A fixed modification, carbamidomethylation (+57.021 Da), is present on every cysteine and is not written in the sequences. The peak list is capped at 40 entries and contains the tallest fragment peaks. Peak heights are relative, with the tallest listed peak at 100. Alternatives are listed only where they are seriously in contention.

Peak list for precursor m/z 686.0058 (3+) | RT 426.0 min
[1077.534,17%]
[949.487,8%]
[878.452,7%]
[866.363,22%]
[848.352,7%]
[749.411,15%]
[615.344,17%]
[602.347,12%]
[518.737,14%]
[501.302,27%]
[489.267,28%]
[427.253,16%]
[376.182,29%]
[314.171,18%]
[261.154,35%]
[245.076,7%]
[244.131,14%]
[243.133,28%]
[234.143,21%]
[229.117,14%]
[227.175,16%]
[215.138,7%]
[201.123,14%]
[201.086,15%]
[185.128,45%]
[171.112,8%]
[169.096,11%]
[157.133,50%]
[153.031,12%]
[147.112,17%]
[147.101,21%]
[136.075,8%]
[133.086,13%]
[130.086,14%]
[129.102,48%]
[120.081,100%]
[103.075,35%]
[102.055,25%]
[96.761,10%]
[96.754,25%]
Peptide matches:
1. QNVFDDFIGAAEFLIDNK | 0.99
PTMs: none
Elemental formula: C94H138N22O30
Precursor mass error: +0.3 ppm
Explained intensity: 47%
Bonds covered: 10 of 17
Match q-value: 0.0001
Precursor neutral mass: 2054.996 Da
Order not fixed by the main ion series: Q1-F7, G9-A10
Peak assignments: 147.112 (y1) | 261.154 (y2) | 376.182 (y3) | 489.267 (y4) | 602.347 (y5) | 749.411 (y6) | 878.452 (y7) | 949.487 (y8) | 1077.534 (y10) | 866.363 (b7) | 129.102 (y1-H2O) | 130.086 (y1-NH3) | 244.131 (y2-NH3) | 848.352 (b7-H2O) | 102.055 (imm. E) | 120.081 (imm. F)

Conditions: Sample from Trichoplax sp. H2. Conditions of this sample: material: whole animals. Digestion was done with trypsin. The spectra come from Q Exactive, and fragmentation was by HCD.